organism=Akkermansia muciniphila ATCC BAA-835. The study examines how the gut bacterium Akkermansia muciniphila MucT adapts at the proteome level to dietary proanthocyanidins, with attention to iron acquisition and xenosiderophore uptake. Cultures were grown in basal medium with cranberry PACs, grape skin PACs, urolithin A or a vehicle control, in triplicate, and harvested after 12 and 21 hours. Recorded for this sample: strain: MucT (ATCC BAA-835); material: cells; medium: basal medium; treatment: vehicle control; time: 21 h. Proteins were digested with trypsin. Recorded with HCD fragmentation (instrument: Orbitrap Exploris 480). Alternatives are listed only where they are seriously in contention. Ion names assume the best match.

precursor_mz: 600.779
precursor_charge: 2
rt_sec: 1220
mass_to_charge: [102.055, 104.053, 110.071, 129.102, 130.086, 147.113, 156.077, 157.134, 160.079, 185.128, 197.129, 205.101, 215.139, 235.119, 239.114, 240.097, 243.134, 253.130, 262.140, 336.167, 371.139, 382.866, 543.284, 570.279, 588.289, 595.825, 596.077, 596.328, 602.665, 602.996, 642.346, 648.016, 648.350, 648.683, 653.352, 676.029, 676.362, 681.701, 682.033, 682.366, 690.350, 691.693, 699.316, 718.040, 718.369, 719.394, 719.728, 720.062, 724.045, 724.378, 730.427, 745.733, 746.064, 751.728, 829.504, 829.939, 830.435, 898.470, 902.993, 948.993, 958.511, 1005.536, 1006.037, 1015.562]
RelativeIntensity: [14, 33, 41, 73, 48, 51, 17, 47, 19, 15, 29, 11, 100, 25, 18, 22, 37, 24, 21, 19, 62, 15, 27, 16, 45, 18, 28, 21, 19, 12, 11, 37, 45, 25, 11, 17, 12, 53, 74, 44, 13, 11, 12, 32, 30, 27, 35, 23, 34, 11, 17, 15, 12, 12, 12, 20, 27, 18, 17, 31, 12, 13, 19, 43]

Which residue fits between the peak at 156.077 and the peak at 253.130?
They sit 97.053 apart, and that matches proline (P) (residue mass 97.053).

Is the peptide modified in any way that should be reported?
Yes. Modification list: cyclisation to pyroglutamate on the N-terminus.

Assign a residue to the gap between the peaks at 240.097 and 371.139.
Peak-to-peak difference 131.042; matches methionine (M), residue mass 131.040.

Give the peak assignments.
Imm-E	102.055
Imm-M	104.053
Imm-H	110.071
y1	156.077
y2-H2O	235.119
b2	240.097
y2	253.130
y3-H2O	336.167
b3	371.139
y5-H2O	570.279
y5	588.289
y6-H2O	699.316

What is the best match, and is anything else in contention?
(pyro)-QQMLEPHTPH (99%)

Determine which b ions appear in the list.
b2 and b3.

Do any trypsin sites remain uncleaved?
No missed sites.